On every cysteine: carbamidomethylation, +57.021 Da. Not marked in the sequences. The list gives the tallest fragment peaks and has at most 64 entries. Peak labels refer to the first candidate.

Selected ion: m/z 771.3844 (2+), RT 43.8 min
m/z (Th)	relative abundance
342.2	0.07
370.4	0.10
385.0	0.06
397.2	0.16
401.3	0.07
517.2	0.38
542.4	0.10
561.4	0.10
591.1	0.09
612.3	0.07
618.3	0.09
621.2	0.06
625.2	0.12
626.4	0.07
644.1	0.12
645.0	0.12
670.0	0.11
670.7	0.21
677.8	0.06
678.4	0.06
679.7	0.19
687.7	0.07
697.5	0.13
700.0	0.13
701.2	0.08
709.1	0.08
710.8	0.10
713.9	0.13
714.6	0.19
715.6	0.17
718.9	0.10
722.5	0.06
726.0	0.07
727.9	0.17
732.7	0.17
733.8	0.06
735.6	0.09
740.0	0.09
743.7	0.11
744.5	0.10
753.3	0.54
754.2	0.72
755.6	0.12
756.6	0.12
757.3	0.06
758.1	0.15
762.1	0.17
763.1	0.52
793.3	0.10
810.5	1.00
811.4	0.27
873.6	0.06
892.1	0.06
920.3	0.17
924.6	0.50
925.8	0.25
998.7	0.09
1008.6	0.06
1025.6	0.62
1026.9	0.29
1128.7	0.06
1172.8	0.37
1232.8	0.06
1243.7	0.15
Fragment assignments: 397.2 -> y3 +SYK, 612.3 -> y5 +TN, 810.5 -> y7 +PT, 924.6 -> y8 +N, 1025.6 -> y9 +T, 1172.8 -> y10 +F, 1243.7 -> y11 +A, 679.7 -> y12 2+ +N, 370.4 -> b4, 517.2 -> b5 +F, 618.3 -> b6 +T, 1232.8 -> b12, 1008.6 -> y9-NH3, 1128.7 -> b11-NH3, 342.2 -> a4, 925.8 -> y8 iso1
Possible peptides:
1. AINAFTNPTTNSYK | very high, 99%
PTMs: none | Calculated monoisotopic mass: 1540.7522 Da | Precursor error: +1.3 ppm | Explained intensity: 37% | Cleavages seen: 9 of 13 | Precursor neutral mass: 1540.754 Da

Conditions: Protein digestion was performed with trypsin. Data were collected on LTQ Orbitrap Elite. Low-resolution MS/MS; allow 0.5 m/z on fragment masses.